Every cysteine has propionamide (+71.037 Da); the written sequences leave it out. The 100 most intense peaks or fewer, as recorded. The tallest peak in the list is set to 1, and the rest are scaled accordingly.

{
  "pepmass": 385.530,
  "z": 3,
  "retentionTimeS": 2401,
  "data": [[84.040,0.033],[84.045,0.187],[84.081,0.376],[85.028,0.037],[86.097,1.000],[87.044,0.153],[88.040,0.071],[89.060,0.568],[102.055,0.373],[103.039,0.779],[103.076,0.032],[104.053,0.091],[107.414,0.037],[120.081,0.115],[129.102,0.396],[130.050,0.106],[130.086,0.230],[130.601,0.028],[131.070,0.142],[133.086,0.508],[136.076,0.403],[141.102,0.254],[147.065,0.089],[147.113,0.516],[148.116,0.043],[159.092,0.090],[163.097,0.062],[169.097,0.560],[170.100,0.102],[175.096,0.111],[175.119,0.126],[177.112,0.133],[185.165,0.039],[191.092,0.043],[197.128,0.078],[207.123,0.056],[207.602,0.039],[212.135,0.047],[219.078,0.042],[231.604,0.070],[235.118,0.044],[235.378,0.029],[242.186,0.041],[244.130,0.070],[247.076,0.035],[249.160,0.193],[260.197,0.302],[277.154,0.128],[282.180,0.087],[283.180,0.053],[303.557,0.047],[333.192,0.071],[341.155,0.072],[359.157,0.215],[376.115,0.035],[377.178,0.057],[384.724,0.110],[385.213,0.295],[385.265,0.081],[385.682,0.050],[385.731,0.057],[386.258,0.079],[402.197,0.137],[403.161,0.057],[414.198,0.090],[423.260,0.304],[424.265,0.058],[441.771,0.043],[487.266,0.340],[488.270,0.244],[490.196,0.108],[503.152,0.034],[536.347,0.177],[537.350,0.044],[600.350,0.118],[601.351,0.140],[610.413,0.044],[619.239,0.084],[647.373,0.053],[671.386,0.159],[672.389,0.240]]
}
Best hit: DKDMELYLK
How sure: near certain, 99%
Elemental formula: C51H83N11O17S
Matched intensity: 42%
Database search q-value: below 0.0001
Species: Bos taurus
Precursor neutral mass: 1153.568 Da
Peaks accounted for: imm E-H2O = 84.05, imm K-NH3 = 84.08, imm L/I = 86.10, a1 = 88.04, imm E = 102.06, imm M = 104.05, y1-H2O = 129.10, y1-NH3 = 130.09, y2^2 = 130.60, imm Y = 136.08, y1 = 147.11, y1 isotope = 148.12, y3^2 = 212.14, y2-H2O = 242.19, b2 = 244.13, y2 = 260.20, y5^2 = 333.19, b3 = 359.16, DME internal = 376.12, y3 = 423.26, y3 isotope = 424.27, b4 = 490.20, y4 = 536.35, y4 isotope = 537.35, b5 = 619.24, y5-H2O = 647.37

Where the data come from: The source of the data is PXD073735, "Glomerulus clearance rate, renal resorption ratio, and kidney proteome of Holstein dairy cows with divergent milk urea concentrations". The sample derives from Bos taurus. Conditions of this sample: strain: German Holstein; material: kidney cortex and medulla; medium: total mixed ration, 15% crude protein. The proteins were cleaved with trypsin. What were the spectra measured on? Q Exactive HF.